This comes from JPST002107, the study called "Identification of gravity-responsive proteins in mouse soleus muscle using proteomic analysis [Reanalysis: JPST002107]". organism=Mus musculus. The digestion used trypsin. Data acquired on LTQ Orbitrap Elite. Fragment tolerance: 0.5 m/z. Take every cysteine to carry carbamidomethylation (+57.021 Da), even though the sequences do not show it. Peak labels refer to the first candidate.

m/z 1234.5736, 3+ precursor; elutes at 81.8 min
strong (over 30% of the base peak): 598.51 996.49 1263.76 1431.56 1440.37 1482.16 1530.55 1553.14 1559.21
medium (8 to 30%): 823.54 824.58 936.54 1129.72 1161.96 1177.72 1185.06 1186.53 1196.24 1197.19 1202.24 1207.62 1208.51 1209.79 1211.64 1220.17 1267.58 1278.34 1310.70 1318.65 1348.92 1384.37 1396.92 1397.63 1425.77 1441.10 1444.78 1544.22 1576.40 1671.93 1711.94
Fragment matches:
y5 598.51
y7 +PQ 823.54
y8 +L 936.54
y21 2+ 1129.72
y27 2+ 1396.92
y29 2+ +P[Oxidation]G 1482.16
y30 2+ +P 1530.55
y31 2+ +G 1559.21
b14 1177.72
b17 +PP[Oxidation]G 1444.78
b20 +P[Oxidation]PG 1711.94
b31 2+ 1440.37
b33 2+ +PQ 1553.14
b31-H2O 2+ 1431.56
ID: TGDSGPAGPP[Oxidation]GPP[Oxidation]GPP[Oxidation]GP[Oxidation]PGPPSGGYDFSFLPQPPQEK (prob. 0.20); alternatively TGDSGPAGPPGPP[Oxidation]GP[Oxidation]P[Oxidation]GPP[Oxidation]GPPSGGYDFSFLPQPPQEK (prob. 0.10)
Precursor neutral mass: 3700.699 Da